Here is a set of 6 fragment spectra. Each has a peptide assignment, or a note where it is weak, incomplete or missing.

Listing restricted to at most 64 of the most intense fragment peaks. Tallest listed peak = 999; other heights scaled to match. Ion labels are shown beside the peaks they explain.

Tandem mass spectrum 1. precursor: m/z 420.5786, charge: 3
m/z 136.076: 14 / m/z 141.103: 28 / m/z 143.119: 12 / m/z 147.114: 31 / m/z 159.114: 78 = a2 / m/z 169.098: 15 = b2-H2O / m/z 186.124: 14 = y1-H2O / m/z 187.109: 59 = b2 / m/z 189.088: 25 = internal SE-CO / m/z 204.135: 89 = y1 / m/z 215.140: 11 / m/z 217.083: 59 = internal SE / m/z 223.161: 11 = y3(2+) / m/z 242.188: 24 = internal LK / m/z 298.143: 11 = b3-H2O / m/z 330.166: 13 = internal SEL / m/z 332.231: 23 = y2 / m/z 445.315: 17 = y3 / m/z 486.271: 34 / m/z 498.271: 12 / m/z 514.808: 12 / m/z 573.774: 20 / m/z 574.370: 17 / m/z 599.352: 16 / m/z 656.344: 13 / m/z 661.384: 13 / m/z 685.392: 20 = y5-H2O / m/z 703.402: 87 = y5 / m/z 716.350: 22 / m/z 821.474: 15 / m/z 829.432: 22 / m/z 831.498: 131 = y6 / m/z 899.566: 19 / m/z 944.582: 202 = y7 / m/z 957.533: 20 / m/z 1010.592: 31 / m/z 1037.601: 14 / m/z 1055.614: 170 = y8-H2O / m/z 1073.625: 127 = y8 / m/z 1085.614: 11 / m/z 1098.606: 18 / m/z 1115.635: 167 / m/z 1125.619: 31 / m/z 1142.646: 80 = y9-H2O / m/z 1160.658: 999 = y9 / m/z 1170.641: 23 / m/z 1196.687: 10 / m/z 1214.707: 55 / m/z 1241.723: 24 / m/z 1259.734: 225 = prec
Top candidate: VSELKEELKK(+57.02) 0.40 / VSELKEELK(+57.02)K 0.35
These differ only in where the modification sits.

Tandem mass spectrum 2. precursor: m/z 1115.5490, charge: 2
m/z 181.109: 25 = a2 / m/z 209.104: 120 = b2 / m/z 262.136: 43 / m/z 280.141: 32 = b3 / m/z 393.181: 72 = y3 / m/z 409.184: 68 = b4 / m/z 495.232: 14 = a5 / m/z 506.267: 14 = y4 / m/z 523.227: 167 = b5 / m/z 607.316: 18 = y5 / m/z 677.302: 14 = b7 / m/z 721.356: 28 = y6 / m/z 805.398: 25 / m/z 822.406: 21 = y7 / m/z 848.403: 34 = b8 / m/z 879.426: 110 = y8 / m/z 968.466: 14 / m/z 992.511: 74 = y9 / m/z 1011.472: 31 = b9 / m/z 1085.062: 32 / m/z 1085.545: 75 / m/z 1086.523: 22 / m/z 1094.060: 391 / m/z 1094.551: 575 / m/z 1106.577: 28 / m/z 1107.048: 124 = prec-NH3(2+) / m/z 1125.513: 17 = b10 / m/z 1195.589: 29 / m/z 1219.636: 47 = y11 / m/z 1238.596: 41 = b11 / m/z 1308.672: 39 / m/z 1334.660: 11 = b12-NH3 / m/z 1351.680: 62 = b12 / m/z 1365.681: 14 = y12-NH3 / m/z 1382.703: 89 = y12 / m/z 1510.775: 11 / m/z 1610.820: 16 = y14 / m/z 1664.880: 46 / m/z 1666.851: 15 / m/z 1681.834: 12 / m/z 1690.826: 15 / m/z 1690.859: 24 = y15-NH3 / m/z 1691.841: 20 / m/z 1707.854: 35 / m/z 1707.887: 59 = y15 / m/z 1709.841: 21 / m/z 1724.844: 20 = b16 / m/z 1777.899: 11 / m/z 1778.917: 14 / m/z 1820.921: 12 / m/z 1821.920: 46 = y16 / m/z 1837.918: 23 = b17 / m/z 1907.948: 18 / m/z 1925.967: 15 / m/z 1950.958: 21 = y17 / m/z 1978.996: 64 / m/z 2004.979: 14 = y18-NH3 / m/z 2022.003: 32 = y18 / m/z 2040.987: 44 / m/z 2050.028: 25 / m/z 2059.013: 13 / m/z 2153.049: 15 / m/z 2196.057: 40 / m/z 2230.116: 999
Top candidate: HAAENPGK(+43.01)YNILGTNTIMDK 0.90
Bonds covered: 16 of 19
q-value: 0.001

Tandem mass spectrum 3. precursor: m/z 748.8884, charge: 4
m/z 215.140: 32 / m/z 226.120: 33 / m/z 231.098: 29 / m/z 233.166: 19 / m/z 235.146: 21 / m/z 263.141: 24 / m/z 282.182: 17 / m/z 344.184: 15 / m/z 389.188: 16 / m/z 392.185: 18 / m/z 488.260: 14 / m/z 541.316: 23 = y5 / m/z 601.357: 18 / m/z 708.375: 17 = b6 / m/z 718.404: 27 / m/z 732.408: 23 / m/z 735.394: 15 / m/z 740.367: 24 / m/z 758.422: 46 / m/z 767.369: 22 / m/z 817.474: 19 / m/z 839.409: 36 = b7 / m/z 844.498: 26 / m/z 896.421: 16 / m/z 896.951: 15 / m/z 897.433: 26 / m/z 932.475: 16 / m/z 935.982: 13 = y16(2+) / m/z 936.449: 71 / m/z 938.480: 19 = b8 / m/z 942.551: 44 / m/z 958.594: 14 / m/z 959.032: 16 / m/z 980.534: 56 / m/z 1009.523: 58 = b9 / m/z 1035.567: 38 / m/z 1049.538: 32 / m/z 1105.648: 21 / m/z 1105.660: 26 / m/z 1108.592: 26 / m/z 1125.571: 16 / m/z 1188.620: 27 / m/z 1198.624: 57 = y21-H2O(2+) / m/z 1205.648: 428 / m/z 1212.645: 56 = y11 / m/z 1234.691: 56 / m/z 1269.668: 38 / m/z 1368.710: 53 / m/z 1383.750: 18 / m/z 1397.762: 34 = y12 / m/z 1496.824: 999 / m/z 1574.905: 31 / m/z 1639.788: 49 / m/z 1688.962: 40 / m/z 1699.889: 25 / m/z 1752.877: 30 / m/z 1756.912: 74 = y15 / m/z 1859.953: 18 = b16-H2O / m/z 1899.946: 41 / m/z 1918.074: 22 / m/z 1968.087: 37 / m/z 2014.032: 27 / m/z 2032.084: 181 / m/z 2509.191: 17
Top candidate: HNLITEMVALNPDFK(+57.02)PPADYKPPATR 0.25 / HNLITEMVALNPDFKPPADYK(+57.02)PPATR 0.10
These differ only in where the modification sits.

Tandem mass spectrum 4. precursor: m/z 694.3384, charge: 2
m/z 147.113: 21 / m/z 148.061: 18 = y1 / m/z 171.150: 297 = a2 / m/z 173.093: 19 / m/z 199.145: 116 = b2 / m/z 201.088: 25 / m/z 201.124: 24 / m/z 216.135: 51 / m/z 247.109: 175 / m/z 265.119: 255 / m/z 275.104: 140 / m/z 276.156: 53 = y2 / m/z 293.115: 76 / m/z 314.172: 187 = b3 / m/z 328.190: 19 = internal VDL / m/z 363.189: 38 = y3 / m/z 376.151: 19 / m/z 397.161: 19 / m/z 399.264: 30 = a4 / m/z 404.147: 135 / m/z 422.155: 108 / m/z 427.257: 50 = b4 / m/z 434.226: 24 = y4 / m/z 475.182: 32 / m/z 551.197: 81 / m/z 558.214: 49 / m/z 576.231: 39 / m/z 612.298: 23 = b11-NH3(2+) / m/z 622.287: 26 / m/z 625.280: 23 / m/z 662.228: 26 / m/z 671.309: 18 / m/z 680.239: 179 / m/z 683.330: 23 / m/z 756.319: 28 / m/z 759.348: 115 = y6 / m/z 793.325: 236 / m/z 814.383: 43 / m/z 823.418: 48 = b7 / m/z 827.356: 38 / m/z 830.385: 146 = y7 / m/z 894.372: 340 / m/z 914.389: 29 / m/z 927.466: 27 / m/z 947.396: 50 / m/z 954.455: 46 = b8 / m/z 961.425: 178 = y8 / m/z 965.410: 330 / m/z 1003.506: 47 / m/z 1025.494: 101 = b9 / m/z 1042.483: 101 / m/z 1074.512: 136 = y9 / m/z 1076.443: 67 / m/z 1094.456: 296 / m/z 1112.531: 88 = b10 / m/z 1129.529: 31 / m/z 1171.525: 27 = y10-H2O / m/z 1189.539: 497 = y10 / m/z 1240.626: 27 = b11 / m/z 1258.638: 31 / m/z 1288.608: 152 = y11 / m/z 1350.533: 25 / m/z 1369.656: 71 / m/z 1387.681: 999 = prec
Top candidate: VVDLMAH(+57.02)MASKE 0.55 / VVDLMAHM(+57.02)ASKE 0.15
These differ only in where the modification sits.

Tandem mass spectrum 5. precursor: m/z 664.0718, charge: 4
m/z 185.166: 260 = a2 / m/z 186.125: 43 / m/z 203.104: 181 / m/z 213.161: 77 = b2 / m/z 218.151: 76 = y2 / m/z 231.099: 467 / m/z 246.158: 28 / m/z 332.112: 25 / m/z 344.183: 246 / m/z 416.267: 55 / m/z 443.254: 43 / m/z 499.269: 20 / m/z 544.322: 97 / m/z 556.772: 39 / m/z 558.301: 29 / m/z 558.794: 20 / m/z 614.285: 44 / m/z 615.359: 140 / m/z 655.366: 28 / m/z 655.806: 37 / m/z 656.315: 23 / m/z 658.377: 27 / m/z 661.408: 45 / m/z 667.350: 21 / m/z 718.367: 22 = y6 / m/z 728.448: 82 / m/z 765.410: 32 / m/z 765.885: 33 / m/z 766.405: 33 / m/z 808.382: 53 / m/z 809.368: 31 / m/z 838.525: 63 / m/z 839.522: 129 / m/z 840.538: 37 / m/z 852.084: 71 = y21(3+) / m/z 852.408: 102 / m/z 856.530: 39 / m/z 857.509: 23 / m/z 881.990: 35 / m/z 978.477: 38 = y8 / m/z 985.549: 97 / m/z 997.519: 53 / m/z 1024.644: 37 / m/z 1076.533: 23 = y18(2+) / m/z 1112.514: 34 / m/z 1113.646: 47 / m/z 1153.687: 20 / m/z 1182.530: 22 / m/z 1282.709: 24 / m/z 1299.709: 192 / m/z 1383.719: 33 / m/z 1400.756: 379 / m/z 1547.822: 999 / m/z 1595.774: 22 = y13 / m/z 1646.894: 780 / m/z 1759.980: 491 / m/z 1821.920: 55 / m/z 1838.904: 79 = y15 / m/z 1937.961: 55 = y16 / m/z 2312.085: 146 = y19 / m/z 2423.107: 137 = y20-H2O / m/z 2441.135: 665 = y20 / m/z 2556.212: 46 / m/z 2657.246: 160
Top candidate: VIEC(+57.02)DVVKDYAFVHMEK(+57.02)EADAK 0.25 / VIEC(+57.02)DVVKDYAFVHMEKE(+57.02)ADAK 0.05
These differ only in where the modification sits.

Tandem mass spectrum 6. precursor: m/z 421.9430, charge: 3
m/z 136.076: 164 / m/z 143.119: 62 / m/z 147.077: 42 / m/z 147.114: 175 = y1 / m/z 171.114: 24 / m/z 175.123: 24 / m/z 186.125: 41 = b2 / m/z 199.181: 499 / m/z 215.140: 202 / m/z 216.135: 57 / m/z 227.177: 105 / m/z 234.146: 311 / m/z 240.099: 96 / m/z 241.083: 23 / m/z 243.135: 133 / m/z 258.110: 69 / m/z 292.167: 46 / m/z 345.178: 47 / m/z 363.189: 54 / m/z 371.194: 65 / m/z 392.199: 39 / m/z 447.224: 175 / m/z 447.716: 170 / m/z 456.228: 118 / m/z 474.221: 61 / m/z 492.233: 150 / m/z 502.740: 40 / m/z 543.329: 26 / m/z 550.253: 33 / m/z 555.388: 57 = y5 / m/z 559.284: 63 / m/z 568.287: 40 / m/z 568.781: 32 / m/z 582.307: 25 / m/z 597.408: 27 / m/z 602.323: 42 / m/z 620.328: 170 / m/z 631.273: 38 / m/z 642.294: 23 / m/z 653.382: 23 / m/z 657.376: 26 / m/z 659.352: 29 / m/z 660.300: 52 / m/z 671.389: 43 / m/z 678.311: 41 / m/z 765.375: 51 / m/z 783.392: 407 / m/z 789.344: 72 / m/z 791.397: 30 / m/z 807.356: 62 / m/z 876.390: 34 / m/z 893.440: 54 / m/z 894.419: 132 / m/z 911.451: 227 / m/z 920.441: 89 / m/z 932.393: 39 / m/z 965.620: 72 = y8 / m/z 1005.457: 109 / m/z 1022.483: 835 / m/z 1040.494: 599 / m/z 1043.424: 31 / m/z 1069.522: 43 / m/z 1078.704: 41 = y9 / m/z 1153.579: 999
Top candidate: GKLPK(+57.02)QPVIVK 0.30

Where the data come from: The biological source of the sample is Homo sapiens. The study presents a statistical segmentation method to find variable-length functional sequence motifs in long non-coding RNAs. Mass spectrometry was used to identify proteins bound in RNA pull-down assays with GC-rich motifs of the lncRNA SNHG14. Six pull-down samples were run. The peptides result from digestion with trypsin. What were the spectra measured on? Orbitrap Exploris 480. The peak lists were processed by MaxQuant, which moves fragments of known charge to their 1+ m/z.